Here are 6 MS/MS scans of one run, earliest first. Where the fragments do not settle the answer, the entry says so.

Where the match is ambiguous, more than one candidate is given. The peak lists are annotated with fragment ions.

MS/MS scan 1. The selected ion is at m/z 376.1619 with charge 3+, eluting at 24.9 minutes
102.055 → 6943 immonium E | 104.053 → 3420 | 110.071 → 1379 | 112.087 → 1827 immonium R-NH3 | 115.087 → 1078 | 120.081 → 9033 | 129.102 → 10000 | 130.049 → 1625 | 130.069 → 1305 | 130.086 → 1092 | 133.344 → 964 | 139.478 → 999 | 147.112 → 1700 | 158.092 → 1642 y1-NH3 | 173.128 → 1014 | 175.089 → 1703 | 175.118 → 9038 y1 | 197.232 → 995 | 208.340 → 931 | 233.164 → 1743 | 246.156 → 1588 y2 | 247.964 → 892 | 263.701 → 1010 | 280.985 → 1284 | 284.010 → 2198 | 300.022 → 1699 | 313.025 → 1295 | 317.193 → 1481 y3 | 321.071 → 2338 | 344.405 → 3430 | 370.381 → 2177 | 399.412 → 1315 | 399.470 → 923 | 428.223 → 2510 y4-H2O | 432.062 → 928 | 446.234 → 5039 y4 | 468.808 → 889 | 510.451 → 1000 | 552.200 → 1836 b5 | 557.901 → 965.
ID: IKADAEEAAR with an iron(III) ion in place of three protons (+52.911 Da); the site is not settled
Est. probability: 0.90

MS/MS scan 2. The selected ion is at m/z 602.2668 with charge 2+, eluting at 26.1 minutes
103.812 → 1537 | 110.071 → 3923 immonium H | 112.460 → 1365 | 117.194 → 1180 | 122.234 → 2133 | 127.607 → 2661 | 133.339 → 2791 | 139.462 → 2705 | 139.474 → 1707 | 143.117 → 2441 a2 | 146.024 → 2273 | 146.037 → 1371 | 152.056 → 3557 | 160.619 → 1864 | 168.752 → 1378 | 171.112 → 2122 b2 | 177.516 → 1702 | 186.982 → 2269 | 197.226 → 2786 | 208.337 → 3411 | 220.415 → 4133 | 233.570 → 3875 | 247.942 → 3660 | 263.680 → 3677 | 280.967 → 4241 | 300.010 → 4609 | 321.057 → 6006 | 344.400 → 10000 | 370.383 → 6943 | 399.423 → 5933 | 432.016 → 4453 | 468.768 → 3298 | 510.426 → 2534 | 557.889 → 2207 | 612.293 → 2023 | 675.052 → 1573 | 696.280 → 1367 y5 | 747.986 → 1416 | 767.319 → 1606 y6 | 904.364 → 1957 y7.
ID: VAEHAEIC(cys)GR
Est. probability: 0.35
Not ruled out: another sequence or form (0.65)

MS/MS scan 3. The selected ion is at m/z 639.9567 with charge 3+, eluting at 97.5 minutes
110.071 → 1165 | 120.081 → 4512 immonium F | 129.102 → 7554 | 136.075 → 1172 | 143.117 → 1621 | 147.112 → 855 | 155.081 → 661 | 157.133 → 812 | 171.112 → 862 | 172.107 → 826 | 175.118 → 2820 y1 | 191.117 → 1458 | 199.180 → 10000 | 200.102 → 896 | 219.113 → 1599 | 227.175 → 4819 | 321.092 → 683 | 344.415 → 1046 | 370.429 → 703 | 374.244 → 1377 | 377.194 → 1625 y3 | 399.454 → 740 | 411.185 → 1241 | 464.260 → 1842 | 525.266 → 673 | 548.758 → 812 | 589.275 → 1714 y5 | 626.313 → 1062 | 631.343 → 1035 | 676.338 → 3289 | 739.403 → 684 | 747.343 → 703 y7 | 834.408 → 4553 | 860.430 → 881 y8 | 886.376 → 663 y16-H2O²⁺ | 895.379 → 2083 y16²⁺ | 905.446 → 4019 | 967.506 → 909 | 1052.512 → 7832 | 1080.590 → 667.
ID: KGEMNFDVVIASPDAMR plus a calcium ion in place of two protons (+37.947 Da), site not determined
Est. probability: 0.40
Not ruled out: another sequence or form (0.60)

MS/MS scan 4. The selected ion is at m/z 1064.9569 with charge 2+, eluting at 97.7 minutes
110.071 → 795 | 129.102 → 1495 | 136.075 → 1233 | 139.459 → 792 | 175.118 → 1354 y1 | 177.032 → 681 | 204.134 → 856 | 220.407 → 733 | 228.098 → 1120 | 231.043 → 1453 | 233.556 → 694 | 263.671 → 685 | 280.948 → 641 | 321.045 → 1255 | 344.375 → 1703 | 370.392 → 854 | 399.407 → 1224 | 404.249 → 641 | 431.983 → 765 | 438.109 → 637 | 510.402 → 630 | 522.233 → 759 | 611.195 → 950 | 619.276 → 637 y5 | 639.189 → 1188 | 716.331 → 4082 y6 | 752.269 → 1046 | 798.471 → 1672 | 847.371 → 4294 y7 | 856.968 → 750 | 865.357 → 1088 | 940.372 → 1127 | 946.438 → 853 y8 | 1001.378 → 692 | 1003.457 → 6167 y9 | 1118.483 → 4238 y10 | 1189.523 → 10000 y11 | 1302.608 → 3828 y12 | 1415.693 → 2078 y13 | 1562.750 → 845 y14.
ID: SC(gsh)AFLIADGVMPSNENR
Est. probability: 0.85
Not ruled out: another sequence or form (0.15)

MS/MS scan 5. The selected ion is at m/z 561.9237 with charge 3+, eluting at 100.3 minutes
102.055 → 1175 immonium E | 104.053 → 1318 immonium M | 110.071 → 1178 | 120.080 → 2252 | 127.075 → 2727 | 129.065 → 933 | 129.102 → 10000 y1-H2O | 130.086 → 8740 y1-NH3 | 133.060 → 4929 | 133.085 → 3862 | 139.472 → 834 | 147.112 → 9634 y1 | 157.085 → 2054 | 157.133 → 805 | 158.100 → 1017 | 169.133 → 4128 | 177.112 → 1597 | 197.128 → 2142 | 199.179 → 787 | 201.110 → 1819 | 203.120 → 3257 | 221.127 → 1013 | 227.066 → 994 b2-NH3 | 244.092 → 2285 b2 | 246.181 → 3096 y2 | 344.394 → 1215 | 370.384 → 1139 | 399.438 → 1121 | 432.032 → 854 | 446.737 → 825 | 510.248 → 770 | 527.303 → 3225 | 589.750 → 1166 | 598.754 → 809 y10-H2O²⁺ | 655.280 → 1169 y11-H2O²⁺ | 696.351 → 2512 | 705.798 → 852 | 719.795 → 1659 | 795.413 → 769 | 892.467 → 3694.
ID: DQLLENLQEGMEVK, carrying a calcium ion in place of two protons (+37.947 Da) at an undetermined site
Est. probability: 0.40
Not ruled out: another sequence or form (0.60)

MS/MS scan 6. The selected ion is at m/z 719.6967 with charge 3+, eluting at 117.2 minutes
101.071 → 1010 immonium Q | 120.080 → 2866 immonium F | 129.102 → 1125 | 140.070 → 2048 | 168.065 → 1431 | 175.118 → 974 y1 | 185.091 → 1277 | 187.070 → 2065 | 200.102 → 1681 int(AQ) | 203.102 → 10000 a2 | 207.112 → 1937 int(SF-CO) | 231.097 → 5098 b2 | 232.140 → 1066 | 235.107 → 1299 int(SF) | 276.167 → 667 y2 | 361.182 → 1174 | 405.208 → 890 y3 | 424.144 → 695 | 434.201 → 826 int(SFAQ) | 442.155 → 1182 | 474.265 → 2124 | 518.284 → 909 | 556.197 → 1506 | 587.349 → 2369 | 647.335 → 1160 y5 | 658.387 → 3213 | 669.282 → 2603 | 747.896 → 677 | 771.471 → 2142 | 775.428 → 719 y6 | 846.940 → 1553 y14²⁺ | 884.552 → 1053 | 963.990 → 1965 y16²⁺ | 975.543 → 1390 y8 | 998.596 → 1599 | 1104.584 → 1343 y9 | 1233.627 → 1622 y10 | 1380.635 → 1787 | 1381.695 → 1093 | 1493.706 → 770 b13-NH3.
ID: TESFAQLFEESLKEIETR
Est. probability: 0.99

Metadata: Protease: trypsin. Tandem mass spectra were obtained on Q Exactive.